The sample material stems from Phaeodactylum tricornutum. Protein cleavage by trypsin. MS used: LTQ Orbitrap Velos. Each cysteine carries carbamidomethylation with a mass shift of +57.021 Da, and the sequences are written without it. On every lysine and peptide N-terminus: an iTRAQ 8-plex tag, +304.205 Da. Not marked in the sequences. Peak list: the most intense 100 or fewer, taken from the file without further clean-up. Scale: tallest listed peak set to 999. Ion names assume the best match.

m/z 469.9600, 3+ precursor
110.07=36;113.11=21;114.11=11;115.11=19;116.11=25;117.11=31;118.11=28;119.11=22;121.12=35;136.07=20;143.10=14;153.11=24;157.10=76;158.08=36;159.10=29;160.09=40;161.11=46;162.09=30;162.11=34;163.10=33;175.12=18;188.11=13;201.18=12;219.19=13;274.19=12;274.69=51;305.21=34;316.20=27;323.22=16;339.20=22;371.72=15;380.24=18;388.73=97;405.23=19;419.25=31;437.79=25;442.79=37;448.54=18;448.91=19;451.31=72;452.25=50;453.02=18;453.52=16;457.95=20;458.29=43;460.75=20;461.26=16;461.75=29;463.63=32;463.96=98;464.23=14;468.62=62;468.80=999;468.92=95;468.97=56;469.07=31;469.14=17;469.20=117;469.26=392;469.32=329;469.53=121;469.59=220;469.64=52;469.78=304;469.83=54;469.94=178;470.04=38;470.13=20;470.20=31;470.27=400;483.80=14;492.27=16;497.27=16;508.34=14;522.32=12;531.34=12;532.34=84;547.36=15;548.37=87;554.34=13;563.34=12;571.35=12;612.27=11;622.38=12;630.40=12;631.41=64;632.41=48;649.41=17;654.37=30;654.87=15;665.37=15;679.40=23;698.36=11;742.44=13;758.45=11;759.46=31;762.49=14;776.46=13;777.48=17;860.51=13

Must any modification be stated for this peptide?
None to report.

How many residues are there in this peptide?
Residues: 7.

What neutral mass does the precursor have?
Neutral mass: 1406.858 Da; formula: (m/z − 1.00728) × 3.

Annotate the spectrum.
113.11: reporter ion | 114.11: reporter ion | 115.11: reporter ion | 116.11: reporter ion | 117.11: reporter ion | 118.11: reporter ion | 119.11: reporter ion | 121.12: reporter ion | 274.69: y_2^2 | 305.21: tag ion | 316.20: y_3-18^2 | 419.25: b_1 | 451.31: y_1 | 463.96: parent-18^3 | 531.34: y_2-17 | 532.34: b_2 | 548.37: y_2 | 631.41: b_3 | 632.41: b_3 iso1 | 649.41: y_3 | 742.44: b_4-17 | 759.46: b_4 | 777.48: y_4 | 860.51: b_5

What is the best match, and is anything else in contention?
- NLVQTPK: high, 99%